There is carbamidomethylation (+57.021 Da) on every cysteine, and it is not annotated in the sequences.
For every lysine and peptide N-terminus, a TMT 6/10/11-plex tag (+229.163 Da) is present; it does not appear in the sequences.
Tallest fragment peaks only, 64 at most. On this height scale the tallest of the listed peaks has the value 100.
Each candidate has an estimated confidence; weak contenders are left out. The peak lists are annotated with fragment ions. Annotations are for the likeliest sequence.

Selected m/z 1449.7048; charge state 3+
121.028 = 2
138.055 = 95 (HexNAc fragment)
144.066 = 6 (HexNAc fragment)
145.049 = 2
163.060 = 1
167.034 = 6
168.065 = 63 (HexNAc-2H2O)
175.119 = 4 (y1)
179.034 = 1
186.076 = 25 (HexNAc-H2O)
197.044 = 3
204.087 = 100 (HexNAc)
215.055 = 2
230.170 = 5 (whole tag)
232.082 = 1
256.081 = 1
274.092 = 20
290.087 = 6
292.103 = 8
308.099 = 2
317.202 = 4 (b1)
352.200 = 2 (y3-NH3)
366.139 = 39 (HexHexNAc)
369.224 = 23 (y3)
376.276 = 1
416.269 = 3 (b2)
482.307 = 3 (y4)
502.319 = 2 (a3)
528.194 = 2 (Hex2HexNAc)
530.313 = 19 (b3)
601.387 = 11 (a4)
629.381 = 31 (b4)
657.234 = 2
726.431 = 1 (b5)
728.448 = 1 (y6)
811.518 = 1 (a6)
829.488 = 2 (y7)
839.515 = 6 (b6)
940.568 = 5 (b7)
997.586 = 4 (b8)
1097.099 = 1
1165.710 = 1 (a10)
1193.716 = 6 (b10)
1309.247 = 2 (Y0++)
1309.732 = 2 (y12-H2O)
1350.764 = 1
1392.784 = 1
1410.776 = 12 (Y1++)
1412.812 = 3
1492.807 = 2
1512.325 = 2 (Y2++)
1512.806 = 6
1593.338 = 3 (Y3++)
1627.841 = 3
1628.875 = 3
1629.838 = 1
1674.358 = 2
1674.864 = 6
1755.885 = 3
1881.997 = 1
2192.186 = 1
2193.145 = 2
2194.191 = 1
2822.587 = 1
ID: SVNVPITGPVPTSPNVTVFIPPR with an N-glycan of about 1728 Da, composition not settled, taking the precursor as the M+2 isotope peak, good, 90%

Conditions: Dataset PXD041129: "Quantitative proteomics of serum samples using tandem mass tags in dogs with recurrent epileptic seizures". Sample from Canis lupus. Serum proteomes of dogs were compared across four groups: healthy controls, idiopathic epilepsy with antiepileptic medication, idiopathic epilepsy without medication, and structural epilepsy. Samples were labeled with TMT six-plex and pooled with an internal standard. The sample: material: serum. Cleaved with trypsin. Spectrometer: Q Exactive.